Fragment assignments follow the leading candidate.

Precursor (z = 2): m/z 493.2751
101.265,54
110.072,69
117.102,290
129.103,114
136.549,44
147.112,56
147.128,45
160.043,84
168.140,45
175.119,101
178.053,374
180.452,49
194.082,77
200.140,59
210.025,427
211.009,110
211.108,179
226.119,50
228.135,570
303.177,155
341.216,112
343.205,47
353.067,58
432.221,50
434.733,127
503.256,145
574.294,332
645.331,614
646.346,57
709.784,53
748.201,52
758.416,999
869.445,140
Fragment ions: 175.119 -> y1 | 303.177 -> y2 | 432.221 -> y3 | 503.256 -> y4 | 574.294 -> y5 | 645.331 -> y6 | 758.416 -> y7 | 228.135 -> b2 | 341.216 -> b3 | 869.445 -> y8-NH3 | 434.733 -> y8-H2O++ | 211.108 -> b2-NH3 | 200.140 -> a2
Candidates:
- VQLAAAEQR	99%
Mods: none | Calculated mass: 984.5352 Da | Error: +0.4 ppm | Share of listed intensity explained: 62% | Backbone bonds with an ion: 7 of 8 | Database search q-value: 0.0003 | Measured neutral mass: 984.536 Da

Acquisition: The digest was prepared with trypsin. Measured on Q Exactive (HCD).